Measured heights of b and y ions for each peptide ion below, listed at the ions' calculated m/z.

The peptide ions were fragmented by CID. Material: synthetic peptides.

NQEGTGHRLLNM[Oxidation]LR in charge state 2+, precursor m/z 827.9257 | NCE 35
1480.733 19 b13
1412.743 2 y12
1367.648 4 b12
1283.700 1 y11
1220.613 12 b11
1125.631 2 y9
1106.570 12 b10
1068.609 3 y8
993.486 4 b9
931.551 7 y7
880.402 13 b8
775.449 54 y6
740.870 5 b13 2+
724.301 14 b7
706.875 17 y12 2+
662.365 12 y5
642.354 100 y11 2+
610.810 91 b11 2+
587.242 2 b6
563.319 12 y9 2+
553.789 14 b10 2+
549.281 9 y4
530.221 5 b5
497.247 5 b9 2+
466.279 1 y7 2+
435.238 2 y3
429.173 6 b4
372.151 9 b3
362.654 4 b7 2+
288.203 7 y2
243.109 3 b2

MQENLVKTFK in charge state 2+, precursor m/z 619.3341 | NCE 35
1106.620 9 y9
1091.555 20 b9
978.562 100 y8
944.487 15 b8
849.519 48 y7
843.439 5 b7
735.476 18 y6
715.344 20 b6
622.392 3 y5
553.814 34 y9 2+
546.281 16 b9 2+
523.324 45 y4
503.192 8 b4
489.785 11 y8 2+
425.263 2 y7 2+
395.229 36 y3
389.149 14 b3
368.242 1 y6 2+
294.181 12 y2
260.106 29 b2

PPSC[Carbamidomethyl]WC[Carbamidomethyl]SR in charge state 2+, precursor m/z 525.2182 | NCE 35
952.376 35 y7
875.317 6 b7
855.324 23 y6
788.285 3 b6
768.292 14 y5
628.255 2 b5
608.261 13 y4
476.692 100 y7 2+
442.175 2 b4
428.165 3 y6 2+
422.182 7 y3
384.649 3 y5 2+
282.145 2 b3
262.151 2 y2
195.113 3 b2
175.119 3 y1

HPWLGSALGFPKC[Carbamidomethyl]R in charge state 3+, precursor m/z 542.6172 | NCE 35
1391.725 1 y12
1205.646 1 y11
1092.562 2 y10
1066.547 1 b10
1035.540 1 y9
948.508 1 y8
919.478 6 b9
877.471 2 y7
862.457 2 b8
764.387 11 y6
749.373 8 b7
744.893 79 y13 2+
726.366 2 b13 2+
707.366 5 y5
696.366 100 y12 2+
678.336 2 b6
603.327 30 y11 2+
591.304 2 b5
560.297 26 y4
533.777 43 b10 2+
518.274 7 y9 2+
474.758 4 y8 2+
463.245 5 y3
460.243 3 b9 2+
439.239 5 y7 2+
431.732 3 b8 2+
421.198 3 b3
382.697 5 y6 2+
375.190 1 b7 2+
354.187 5 y5 2+
339.672 2 b6 2+
335.150 2 y2
296.156 1 b5 2+
280.652 12 y4 2+
267.645 1 b4 2+
235.119 29 b2
232.126 1 y3 2+
211.103 1 b3 2+
175.119 1 y1

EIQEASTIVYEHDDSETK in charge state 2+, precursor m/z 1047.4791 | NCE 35
1947.845 2 b17
1851.824 1 y16
1846.798 10 b16
1723.766 5 y15
1717.755 1 b15
1630.723 11 b14
1594.723 15 y14
1523.686 37 y13
1515.696 9 b13
1436.654 25 y12
1400.669 7 b12
1335.606 29 y11
1263.610 2 b11
1222.522 100 y10
1134.568 3 b10
1123.454 89 y9
974.426 2 b17 2+
971.504 8 b9
960.391 31 y8
926.416 17 y16 2+
923.903 2 b16 2+
872.436 6 b8
859.381 1 b15 2+
831.348 31 y7
797.865 7 y14 2+
762.347 3 y13 2+
759.352 3 b7
758.352 1 b13 2+
718.831 1 y12 2+
694.289 12 y6
668.307 1 y11 2+
658.304 3 b6
611.765 1 y10 2+
579.262 10 y5
571.272 9 b5
562.231 1 y9 2+
500.235 3 b4
464.235 11 y4
377.203 1 y3
371.193 3 b3

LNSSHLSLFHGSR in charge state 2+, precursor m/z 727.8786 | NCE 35
1280.638 4 b12
1227.623 4 y11
1193.606 3 b11
1140.591 5 y10
1136.585 18 b10
1053.559 27 y9
999.526 18 b9
916.500 63 y8
852.457 15 b8
803.416 100 y7
739.373 9 b7
716.384 33 y6
671.337 19 y12 2+
652.341 39 b6
614.315 36 y11 2+
603.300 41 y5
597.307 1 b11 2+
570.799 18 y10 2+
568.796 2 b10 2+
539.257 21 b5
527.283 21 y9 2+
500.267 1 b9 2+
458.754 2 y8 2+
456.231 28 y4
402.212 1 y7 2+
402.198 1 b4
370.190 1 b7 2+
319.172 12 y3
262.151 2 y2
228.134 2 b2

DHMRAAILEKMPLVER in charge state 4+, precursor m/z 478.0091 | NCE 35
1165.615 1 b10
1037.520 11 b9
1001.545 1 y8
908.477 7 b8
897.497 1 y15 2+
872.502 1 y7
803.434 6 b14 2+
795.393 11 b7
763.448 1 y13 2+
744.407 10 y6
697.358 2 b12 2+
685.397 4 y12 2+
682.309 9 b6
649.879 28 y11 2+
648.831 45 b11 2+
614.360 56 y10 2+
613.367 100 y5
611.272 16 b5
583.311 31 b10 2+
578.973 9 b15 3+
557.818 18 y9 2+
552.981 68 y14 3+
540.235 14 b4
519.263 34 b9 2+
516.314 27 y4
509.301 12 y13 3+
501.276 17 y8 2+
465.241 32 b12 3+
457.267 21 y12 3+
454.742 24 b8 2+
433.588 54 y11 3+
409.909 10 y10 3+
403.230 50 y3
398.200 19 b7 2+
389.210 11 b10 3+
384.134 12 b3
372.707 25 y6 2+
346.511 7 b9 3+
341.658 22 b6 2+
334.520 1 y8 3+
307.187 70 y5 2+
306.140 10 b5 2+
304.162 9 y2
303.497 6 b8 3+
291.506 1 y7 3+
270.621 4 b4 2+
253.093 15 b2
228.108 2 b6 3+
204.429 1 b5 3+
202.119 5 y3 2+
175.119 16 y1